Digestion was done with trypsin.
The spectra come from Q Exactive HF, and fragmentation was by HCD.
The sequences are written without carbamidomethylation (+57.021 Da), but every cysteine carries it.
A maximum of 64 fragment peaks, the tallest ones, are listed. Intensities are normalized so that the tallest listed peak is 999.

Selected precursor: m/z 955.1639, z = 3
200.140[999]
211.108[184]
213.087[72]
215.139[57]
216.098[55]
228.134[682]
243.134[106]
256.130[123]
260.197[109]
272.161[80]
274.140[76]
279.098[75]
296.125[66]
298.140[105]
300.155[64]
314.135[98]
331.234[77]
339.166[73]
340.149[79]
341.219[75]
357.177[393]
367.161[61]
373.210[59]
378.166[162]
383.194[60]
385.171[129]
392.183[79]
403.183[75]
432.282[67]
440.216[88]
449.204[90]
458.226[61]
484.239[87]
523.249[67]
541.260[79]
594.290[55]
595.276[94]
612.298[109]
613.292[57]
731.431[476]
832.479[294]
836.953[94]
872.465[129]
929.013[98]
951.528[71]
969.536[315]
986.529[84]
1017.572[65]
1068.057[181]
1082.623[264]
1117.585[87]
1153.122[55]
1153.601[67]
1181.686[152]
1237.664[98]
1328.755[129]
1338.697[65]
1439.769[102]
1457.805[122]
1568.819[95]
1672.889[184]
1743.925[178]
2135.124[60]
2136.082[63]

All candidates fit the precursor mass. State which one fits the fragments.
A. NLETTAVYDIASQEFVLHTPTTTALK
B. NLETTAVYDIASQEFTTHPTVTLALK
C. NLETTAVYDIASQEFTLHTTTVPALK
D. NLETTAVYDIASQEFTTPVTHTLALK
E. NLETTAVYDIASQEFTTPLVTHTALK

Pick A, NLETTAVYDIASQEFVLHTPTTTALK.

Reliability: 0.99
Peak annotations: 200.140 -> a2, 211.108 -> b2-NH3, 215.139 -> int LE-CO, 216.098 -> int SQ, 228.134 -> b2, 243.134 -> int LE, 256.130 -> int TTA-H2O, 260.197 -> y2, 272.161 -> int TAV, 274.140 -> int TTA, 279.098 -> int YD, 300.155 -> int DIA, 331.234 -> y3, 339.166 -> b3-H2O, 340.149 -> b3-NH3, 357.177 -> b3, 373.210 -> int TTAV, 378.166 -> int VYD, 392.183 -> int YDI, 403.183 -> int ETTA, 432.282 -> y4, 440.216 -> b4-H2O, 449.204 -> int AVYD, 458.226 -> b4, 541.260 -> b5-H2O, 612.298 -> b6-H2O, 613.292 -> b6-NH3, 731.431 -> y7, 832.479 -> y8, 836.953 -> y15^2, 872.465 -> y16^2, 929.013 -> y17^2, 951.528 -> y9-H2O, 969.536 -> y9, 986.529 -> y18^2, 1068.057 -> y19^2, 1082.623 -> y10, 1117.585 -> y20^2, 1153.122 -> y21^2, 1181.686 -> y11, 1328.755 -> y12, 1457.805 -> y13, 1568.819 -> y14-NH3, 1672.889 -> y15, 1743.925 -> y16, 2135.124 -> y19